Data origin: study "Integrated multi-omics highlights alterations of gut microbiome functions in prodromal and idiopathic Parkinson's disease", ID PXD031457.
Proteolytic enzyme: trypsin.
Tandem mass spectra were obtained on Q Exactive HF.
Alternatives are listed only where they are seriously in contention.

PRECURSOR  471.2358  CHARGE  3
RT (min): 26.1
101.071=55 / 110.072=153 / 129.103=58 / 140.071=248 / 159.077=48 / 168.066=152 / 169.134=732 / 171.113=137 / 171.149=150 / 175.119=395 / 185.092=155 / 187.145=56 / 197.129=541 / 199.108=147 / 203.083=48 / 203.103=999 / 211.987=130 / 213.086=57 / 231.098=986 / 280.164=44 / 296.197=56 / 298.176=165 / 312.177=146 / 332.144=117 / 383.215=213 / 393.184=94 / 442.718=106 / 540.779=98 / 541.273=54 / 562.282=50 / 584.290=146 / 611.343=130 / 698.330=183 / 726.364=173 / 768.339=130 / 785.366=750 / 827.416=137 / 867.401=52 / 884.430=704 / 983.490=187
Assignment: TETPVVSNNSAHR, 0.99
PTMs: none | Formula: C57H94N20O22 | Error: +0.3 ppm | Share of listed intensity explained: 83% | Order not shown by the fragments: T1-E2, N9-S10
Annotation:
ion	m/z
y1	175.12
y2	312.18
y3	383.22
y5	584.29
y6	698.33
y7	785.37
y7++	393.18
y8	884.43
y8++	442.72
y9	983.49
y10++	540.78
b2	231.10
b3	332.14
y7-NH3	768.34
y8-NH3	867.40
b2-H2O	213.09
a2	203.10
int. SA	159.08
int. PV-CO	169.13
int. TP-CO	171.11
int. PV	197.13
int. TP	199.11
int. TPV-H2O	280.16
int. PVV	296.20
int. TPV	298.18
imm H	110.07
y10++ isotope	541.27